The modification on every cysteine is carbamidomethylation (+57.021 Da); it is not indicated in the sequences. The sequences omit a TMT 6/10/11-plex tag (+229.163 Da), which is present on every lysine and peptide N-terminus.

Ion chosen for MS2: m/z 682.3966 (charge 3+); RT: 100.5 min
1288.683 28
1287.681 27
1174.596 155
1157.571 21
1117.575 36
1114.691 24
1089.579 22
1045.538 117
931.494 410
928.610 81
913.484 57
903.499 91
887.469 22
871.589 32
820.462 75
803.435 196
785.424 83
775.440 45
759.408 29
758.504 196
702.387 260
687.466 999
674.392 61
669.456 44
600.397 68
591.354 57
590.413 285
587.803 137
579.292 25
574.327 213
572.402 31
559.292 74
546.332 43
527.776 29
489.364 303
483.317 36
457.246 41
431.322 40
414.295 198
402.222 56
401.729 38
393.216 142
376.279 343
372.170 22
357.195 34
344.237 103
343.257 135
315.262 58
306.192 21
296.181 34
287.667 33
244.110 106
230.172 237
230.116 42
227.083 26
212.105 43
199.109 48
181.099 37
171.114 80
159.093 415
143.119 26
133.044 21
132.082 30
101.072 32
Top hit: IACQTQWGLAPTLK
Assignment confidence: very strong, 99%
Modifications: only the fixed ones
Elemental formula: C87[13C]8H155N21[15N]2O24S
Theoretical neutral mass: 2044.1545 Da
Error: +6.6 ppm
Explained intensity: 83%
Backbone bonds with an ion: 13 of 13
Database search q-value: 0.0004
Source protein: 4Fe-4S ferredoxin iron-sulfur binding domain protein (Dhaf_1510, B8FP37)
Taxon: Desulfitobacterium hafniense
Neutral mass: 2044.168 Da
Residues the ladder does not order: none
Fragment ions: Q immonium (101.072); C(cam) immonium (133.044); int GL-CO (143.119); W immonium (159.093); int GL (171.114); int PT-H2O (181.099); int PT (199.109); int QT-H2O (212.105); int QT (230.116); intact tag (230.172); int WG (244.110); a1 (315.262); b1 (343.257); y4^2+ (344.237); int WGL (357.195); int QWG (372.170); y1 (376.279); b2 (414.295); y2 (489.364); a3 (546.332); y3-H2O (572.402); b3 (574.327); y3 (590.413); y4-H2O (669.456); a4 (674.392); y4 (687.466); b4 (702.387); y5 (758.504); a5 (775.440); b5-H2O (785.424); b5 (803.435); y6 (871.589); a6 (903.499); b6-H2O (913.484); y7 (928.610); b6 (931.494); a7 (1089.579); y8 (1114.691); b7 (1117.575); b8-NH3 (1157.571); b8 (1174.596); b9 (1287.681); b9 isotope (1288.683)

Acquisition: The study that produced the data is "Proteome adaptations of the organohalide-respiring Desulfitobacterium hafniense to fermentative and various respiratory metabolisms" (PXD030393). Sample species: Desulfitobacterium hafniense DCB-2. The sample: strain: DCB-2; material: cells; extract: OFF-Gel peptide fraction; fraction: 12. Digestion protease: trypsin. The instrument in this experiment was Orbitrap Fusion Lumos; ions were fragmented by HCD.